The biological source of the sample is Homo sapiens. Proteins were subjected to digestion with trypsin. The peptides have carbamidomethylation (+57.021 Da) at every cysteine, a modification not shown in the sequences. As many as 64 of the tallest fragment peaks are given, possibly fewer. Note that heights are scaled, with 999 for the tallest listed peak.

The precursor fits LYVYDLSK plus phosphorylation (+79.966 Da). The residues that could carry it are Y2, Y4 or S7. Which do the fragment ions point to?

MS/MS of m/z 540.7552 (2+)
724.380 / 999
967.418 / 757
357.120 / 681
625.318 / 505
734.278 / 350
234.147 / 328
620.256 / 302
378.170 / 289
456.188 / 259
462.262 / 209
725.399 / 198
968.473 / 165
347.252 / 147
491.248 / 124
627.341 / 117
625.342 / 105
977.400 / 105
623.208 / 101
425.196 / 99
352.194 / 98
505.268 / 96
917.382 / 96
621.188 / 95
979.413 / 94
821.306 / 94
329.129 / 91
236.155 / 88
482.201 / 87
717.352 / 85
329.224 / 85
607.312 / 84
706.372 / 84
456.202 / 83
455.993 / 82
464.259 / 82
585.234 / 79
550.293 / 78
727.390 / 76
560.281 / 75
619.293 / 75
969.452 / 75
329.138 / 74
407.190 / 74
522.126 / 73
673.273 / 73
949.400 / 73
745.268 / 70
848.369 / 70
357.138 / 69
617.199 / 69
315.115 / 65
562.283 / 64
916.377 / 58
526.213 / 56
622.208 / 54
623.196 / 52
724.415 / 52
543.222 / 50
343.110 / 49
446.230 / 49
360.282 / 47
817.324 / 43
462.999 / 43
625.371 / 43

So it is Y2: LY[Phospho]VYDLSK. The modification must be on Y2, not on Y4, to fit b2 at 357.120, y5 at 625.318 and y6 at 724.380. The site that agrees with b2 at 357.120, y5 at 625.318 and y6 at 724.380 is Y2 and not S7.

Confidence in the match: 0.99
Explained peaks: y6 at 724.380, y7 at 967.418, b2 at 357.120, y5 at 625.318, b5 at 734.278, y2 at 234.147, b3 at 456.188, VYDL internal at 491.248, a2 at 329.129, y5-H2O at 607.312, y6-H2O at 706.372, y7-H2O at 949.400, b7-H2O at 916.377